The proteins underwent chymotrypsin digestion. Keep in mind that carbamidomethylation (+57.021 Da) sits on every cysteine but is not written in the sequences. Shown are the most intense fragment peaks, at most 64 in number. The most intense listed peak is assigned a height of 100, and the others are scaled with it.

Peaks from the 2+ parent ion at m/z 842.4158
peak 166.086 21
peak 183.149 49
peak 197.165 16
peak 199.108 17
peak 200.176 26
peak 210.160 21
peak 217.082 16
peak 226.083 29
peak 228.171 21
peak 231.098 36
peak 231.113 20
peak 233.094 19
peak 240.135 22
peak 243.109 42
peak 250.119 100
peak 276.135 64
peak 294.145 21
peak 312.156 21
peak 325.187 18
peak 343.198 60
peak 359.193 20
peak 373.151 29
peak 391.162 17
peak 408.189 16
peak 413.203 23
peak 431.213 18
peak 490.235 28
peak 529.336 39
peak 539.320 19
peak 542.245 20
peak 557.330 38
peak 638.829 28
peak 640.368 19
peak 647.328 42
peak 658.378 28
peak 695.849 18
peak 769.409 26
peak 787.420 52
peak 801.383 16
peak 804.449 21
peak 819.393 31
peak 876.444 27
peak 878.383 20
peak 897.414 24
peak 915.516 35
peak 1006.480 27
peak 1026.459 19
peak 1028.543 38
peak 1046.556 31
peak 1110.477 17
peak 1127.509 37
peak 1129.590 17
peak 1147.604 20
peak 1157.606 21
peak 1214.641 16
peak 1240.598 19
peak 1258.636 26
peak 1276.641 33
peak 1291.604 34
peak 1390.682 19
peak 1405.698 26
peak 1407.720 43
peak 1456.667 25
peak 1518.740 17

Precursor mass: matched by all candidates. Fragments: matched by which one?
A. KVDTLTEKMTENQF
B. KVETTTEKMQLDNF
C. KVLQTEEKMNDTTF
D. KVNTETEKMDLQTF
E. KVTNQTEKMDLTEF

A, namely KVDTLTEKMTENQF.

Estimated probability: 99%
Explained peaks: 166.086 y1; 200.176 a2; 210.160 b2-H2O; 217.082 internal DT; 228.171 b2; 231.098 internal TE; 233.094 internal MT; 243.109 internal NQ; 276.135 y2-H2O; 294.145 y2; 325.187 b3-H2O; 343.198 b3; 359.193 internal TEK; 391.162 y3-NH3; 408.189 y3; 431.213 internal DTLT; 490.235 internal TEKM; 529.336 a5; 539.320 b5-H2O; 557.330 b5; 638.829 b11++; 640.368 b6-H2O; 658.378 b6; 695.849 b12++; 769.409 b7-H2O; 787.420 b7; 897.414 y7; 915.516 b8; 1026.459 y8; 1028.543 b9-H2O; 1046.556 b9; 1110.477 y9-NH3; 1127.509 y9; 1129.590 b10-H2O; 1147.604 b10; 1240.598 y10; 1258.636 b11-H2O; 1276.641 b11; 1390.682 b12; 1456.667 y12; 1518.740 b13